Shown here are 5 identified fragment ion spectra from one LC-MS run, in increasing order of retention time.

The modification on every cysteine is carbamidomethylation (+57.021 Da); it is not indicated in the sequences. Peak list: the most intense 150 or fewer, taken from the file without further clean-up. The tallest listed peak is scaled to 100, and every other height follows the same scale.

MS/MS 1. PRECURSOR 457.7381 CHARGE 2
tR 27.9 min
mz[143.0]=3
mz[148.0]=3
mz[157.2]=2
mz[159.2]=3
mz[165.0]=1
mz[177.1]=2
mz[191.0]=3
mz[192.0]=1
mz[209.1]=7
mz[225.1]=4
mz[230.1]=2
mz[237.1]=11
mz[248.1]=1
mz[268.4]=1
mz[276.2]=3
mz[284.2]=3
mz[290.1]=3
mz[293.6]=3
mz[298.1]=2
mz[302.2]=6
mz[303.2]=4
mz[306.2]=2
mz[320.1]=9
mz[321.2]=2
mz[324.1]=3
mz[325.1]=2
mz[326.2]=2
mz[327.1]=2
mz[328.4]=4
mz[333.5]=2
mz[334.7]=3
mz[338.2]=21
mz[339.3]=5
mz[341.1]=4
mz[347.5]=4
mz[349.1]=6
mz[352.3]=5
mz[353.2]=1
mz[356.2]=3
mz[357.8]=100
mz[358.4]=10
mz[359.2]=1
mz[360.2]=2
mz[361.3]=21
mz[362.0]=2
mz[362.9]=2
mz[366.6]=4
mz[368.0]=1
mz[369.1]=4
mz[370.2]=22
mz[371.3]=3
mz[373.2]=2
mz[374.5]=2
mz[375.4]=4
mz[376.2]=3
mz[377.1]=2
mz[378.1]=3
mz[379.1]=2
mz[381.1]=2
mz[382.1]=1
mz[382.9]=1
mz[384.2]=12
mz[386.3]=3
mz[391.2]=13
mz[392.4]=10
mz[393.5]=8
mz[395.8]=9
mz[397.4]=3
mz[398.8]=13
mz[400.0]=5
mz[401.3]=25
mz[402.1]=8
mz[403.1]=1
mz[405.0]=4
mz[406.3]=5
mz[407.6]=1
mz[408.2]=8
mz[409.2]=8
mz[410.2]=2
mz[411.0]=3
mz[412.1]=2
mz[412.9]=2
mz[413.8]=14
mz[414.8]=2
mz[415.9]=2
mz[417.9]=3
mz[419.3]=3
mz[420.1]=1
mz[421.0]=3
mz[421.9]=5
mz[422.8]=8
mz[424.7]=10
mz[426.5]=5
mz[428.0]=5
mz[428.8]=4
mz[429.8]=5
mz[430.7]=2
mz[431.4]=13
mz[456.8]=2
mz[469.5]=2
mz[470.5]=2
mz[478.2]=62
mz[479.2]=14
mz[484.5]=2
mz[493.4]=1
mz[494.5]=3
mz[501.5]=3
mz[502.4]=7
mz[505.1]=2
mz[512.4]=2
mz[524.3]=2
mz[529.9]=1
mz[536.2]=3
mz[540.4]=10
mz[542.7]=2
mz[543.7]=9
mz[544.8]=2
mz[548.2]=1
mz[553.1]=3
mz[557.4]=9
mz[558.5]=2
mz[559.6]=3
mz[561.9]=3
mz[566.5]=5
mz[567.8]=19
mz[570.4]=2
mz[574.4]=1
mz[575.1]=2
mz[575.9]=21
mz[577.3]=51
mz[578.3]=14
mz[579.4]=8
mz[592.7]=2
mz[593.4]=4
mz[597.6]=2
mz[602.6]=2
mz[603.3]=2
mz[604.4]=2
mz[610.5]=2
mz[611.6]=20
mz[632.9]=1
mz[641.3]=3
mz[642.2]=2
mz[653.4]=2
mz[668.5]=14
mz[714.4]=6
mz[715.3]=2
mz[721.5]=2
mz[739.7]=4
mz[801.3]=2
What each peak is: y3 (391.2), y4 (478.2), y5 (577.3), y6 (714.4), y6^2 (357.8), y7^2 (401.3), b3 (338.2), b5 (524.3), b7^2 (384.2), b3-H2O (320.1), b4-H2O (419.3), a4 (409.2), y4 M+1 (479.2), y5 M+1 (578.3), y6 M+1 (715.3)
Sequence: LSHVSSRE, 99%
PTMs: none
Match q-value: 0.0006
Source protein: Protein arg11, mitochondrial (arg11, P31318)
Protein positions: 598-605
Organism: Schizosaccharomyces pombe

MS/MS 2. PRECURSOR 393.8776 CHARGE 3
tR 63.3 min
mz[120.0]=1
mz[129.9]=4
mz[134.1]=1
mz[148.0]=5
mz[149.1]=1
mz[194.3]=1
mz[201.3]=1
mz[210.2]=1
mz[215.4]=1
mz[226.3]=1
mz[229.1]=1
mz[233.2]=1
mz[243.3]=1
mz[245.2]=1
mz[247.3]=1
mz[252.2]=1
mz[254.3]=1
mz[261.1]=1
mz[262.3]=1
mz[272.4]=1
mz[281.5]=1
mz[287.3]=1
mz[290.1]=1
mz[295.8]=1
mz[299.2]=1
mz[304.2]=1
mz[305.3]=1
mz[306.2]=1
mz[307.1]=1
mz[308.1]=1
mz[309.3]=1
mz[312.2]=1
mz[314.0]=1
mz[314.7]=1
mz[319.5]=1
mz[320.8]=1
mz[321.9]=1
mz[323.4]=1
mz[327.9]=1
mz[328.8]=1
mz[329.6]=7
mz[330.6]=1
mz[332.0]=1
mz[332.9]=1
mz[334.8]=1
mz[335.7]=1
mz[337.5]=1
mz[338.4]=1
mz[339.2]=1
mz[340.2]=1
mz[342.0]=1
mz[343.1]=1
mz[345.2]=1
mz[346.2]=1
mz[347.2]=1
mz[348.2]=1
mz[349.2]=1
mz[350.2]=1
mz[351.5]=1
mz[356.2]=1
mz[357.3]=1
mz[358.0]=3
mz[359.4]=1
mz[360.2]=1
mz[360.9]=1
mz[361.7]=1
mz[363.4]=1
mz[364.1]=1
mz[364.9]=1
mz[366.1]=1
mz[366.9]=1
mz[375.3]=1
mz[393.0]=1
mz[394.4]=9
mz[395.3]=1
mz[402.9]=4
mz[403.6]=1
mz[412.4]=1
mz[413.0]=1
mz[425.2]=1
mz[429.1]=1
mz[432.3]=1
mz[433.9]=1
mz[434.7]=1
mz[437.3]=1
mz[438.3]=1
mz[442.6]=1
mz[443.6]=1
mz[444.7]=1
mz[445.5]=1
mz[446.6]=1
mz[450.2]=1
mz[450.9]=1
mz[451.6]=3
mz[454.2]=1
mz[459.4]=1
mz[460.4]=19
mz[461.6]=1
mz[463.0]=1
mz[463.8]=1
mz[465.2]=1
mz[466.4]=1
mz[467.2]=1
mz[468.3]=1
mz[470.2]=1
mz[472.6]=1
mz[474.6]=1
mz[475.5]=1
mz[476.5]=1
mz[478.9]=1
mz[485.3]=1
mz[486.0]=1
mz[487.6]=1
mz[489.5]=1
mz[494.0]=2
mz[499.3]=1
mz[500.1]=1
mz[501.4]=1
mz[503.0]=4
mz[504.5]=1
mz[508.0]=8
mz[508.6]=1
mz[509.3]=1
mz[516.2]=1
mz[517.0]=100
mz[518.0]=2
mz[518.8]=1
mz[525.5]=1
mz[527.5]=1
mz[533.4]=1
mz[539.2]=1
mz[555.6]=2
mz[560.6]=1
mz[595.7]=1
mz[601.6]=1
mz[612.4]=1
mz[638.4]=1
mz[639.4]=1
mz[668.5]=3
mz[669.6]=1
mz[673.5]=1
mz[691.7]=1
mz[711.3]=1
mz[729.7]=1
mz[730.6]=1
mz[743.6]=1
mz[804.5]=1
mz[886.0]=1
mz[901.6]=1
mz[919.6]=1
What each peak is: y1 (148.0), b6^2 (402.9), b7^2 (460.4), y1-H2O (129.9), y3-H2O (358.0), b8-H2O^2 or y8-H2O^2 (508.0), y8^2 or b8^2 (517.0)
Sequence: FRQKMLDLE, 90%
PTMs: none
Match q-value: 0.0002
Source protein: Putative nucleosome assembly protein C2D10.11C (SPBC2D10.11c, P78920)
Protein positions: 112-120
Organism: Schizosaccharomyces pombe

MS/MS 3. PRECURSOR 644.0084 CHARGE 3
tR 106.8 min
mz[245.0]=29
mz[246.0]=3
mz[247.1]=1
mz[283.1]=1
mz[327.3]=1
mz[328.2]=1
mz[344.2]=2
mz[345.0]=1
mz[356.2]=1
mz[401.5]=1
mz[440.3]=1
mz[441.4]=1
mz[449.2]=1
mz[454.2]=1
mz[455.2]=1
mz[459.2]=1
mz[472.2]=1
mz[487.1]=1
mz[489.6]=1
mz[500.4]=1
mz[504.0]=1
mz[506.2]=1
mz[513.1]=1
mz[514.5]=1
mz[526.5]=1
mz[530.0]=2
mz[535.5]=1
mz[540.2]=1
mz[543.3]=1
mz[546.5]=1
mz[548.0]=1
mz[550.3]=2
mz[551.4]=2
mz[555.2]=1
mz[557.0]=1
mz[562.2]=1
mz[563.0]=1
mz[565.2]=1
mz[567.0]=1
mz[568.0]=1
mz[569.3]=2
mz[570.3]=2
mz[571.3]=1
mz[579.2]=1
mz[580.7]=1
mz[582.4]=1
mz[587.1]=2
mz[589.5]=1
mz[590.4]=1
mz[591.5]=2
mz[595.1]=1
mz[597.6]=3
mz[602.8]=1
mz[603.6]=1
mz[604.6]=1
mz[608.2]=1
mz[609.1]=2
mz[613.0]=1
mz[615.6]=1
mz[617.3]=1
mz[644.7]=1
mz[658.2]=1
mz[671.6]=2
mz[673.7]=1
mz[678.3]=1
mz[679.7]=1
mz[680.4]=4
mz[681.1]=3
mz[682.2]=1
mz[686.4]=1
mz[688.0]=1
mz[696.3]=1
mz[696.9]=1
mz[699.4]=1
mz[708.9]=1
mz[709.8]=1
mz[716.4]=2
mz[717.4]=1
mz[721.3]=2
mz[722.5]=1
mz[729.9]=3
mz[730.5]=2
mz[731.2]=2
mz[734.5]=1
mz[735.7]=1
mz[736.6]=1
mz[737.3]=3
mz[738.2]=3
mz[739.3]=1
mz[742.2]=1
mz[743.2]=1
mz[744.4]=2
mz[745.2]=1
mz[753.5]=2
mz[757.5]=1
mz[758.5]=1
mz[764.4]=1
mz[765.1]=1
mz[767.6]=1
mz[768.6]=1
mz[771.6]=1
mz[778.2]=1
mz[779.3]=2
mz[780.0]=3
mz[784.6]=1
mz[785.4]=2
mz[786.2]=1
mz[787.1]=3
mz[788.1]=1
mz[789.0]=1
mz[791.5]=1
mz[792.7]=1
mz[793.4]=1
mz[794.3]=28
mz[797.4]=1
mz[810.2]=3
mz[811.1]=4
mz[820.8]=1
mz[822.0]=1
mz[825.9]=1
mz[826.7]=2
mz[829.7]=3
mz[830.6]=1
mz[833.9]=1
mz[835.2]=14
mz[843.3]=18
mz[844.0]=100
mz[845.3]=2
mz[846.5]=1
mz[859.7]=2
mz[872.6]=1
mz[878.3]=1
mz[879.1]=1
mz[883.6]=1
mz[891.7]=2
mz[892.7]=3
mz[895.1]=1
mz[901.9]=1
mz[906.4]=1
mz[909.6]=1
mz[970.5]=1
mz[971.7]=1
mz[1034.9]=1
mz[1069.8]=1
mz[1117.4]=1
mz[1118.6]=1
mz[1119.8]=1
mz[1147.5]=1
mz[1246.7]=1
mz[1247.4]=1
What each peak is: y2 (245.0), b5 (569.3), b12^2 (680.4), b13^2 (729.9), b14^2 (794.3), b15^2 (843.3)
Sequence: LVDLQFGGCKLQVQVPE, 99%
PTMs: only the fixed ones
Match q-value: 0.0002
Source protein: ATP phosphoribosyltransferase (his1, P40373)
Protein positions: 97-113
Organism: Schizosaccharomyces pombe

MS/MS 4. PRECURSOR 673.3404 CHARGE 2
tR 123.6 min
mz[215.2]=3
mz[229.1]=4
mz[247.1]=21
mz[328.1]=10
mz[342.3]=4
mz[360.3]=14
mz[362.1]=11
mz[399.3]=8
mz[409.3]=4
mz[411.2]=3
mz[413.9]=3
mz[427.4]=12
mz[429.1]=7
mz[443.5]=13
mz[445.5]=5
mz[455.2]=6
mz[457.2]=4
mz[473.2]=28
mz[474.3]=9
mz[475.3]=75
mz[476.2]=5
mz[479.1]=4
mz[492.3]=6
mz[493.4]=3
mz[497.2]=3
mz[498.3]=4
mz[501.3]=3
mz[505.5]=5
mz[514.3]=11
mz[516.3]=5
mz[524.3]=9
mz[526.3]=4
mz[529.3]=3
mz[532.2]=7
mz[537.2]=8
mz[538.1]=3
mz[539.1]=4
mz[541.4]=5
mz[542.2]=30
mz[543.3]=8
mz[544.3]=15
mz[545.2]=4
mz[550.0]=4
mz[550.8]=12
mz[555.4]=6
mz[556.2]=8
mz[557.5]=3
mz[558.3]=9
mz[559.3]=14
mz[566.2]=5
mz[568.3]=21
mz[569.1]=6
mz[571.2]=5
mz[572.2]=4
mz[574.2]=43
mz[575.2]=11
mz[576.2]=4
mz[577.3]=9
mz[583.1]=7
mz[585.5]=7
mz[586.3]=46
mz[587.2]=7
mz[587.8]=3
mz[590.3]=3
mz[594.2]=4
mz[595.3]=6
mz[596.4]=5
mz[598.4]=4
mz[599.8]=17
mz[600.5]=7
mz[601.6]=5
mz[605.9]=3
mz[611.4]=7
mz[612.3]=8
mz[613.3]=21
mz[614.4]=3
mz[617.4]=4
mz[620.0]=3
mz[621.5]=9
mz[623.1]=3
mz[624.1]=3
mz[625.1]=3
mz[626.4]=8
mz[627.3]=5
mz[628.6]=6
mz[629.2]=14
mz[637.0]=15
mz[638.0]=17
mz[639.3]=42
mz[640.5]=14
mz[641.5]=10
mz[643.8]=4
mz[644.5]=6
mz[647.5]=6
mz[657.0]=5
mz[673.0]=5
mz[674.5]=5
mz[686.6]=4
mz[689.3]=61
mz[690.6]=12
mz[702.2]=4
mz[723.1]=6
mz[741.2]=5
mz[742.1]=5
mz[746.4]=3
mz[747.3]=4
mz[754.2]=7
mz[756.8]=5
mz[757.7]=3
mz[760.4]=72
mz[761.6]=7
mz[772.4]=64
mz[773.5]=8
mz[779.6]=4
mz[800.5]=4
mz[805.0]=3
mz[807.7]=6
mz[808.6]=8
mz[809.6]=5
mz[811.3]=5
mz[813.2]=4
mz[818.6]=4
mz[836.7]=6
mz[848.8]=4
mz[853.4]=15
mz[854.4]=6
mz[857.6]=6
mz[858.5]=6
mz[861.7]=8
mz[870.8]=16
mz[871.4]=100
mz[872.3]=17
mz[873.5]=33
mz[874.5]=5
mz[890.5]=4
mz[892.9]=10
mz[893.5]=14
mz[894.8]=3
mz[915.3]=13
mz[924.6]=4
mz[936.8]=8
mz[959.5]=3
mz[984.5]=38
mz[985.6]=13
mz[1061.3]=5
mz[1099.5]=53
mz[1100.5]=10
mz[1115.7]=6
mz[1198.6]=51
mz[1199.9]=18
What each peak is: y2 (247.1), y3 (362.1), y4 (475.3), y5 (574.2), y6 (689.3), y7 (760.4), y8 (873.5), b3 (360.3), b4 (473.2), b5 (586.3), b7 (772.4), b8 (871.4), b9 (984.5), b10 (1099.5), b11 (1198.6), y2-H2O (229.1), y4-H2O (457.2), y5-H2O (556.2), b4-H2O (455.2), b5-H2O (568.3), b6-H2O (639.3), b8-H2O (853.4), a5 (558.3), b4 M+1 (474.3), y4 M+1 (476.2), y5 M+1 (575.2), b5 M+1 (587.2), b7 M+1 (773.5), b8-H2O M+1 (854.4), b8 M+1 (872.3), y8 M+1 (874.5), b9 M+1 (985.6), b10 M+1 (1100.5)
Sequence: TEEIIADVLDVE, 99%
PTMs: none
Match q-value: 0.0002
Source protein: Eukaryotic translation initiation factor 6 (tif6, O94476)
Protein positions: 125-136
Organism: Schizosaccharomyces pombe

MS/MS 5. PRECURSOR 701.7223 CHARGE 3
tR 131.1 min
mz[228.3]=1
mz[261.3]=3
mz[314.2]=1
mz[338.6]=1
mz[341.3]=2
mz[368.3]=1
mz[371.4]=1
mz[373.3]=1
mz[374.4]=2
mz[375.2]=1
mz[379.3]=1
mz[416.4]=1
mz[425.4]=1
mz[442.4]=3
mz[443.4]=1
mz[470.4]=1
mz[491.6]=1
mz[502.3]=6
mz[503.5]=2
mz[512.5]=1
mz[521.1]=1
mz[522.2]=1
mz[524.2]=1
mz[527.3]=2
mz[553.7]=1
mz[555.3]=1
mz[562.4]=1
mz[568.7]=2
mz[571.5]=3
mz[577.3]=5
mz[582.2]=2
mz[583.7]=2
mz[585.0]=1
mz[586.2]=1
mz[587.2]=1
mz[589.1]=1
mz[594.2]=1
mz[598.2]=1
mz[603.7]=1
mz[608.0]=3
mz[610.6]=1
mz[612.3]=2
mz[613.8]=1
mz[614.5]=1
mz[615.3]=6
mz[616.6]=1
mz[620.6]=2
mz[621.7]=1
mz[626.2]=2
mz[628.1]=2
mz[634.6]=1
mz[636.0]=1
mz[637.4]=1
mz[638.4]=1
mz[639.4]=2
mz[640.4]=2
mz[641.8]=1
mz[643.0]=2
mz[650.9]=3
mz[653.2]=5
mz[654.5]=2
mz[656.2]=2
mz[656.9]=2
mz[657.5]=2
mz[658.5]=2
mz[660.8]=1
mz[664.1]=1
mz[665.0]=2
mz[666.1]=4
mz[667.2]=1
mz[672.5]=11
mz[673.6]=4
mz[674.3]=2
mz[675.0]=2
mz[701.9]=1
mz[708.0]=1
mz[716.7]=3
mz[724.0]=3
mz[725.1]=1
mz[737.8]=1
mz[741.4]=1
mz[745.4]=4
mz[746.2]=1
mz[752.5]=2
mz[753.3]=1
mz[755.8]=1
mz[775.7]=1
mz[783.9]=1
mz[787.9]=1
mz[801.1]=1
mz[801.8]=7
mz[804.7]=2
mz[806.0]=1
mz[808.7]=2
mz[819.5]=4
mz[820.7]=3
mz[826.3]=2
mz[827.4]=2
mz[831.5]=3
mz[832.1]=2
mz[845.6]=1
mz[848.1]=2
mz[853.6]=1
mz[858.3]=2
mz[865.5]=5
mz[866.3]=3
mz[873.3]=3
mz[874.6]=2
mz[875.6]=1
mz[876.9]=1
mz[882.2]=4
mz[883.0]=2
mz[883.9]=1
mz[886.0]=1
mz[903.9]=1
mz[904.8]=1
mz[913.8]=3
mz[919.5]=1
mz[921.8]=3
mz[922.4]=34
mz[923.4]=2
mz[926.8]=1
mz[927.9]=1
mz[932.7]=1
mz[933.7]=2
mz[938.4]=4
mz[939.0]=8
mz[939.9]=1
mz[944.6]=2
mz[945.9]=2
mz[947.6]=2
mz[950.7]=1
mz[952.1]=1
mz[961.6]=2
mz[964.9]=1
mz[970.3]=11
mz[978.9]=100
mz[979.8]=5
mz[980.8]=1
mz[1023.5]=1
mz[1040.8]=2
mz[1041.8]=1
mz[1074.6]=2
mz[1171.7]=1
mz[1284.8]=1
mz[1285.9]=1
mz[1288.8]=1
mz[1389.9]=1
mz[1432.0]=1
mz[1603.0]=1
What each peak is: y2 (261.3), y4 (502.3), y6 (672.5), y7 (819.5), y14^2 (724.0), y16^2 (831.5), y17^2 (882.2), b3 (341.3), b4 (442.4), b11 (1040.8), b17^2 (865.5), b18^2 (922.4), b19^2 (978.9), b6-H2O (639.4), b12-H2O^2 (577.3), b4 M+1 (443.4), y4 M+1 (503.5), y6 M+1 (673.6), b11 M+1 (1041.8)
Sequence: NLITSQGPGTAMLFGLKLLE, 98%
PTMs: none
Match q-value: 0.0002
Source protein: Glutathione-independent glyoxalase DJ-1 (hsp3106, Q10356)
Protein positions: 154-173
Organism: Schizosaccharomyces pombe

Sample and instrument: Sample origin: Schizosaccharomyces pombe OY26. The proteins were cleaved with Glu-C. The mass spectrometer used was LTQ Orbitrap Elite, with CID as the fragmentation method. The fragment scans are low resolution (about ±0.5 m/z).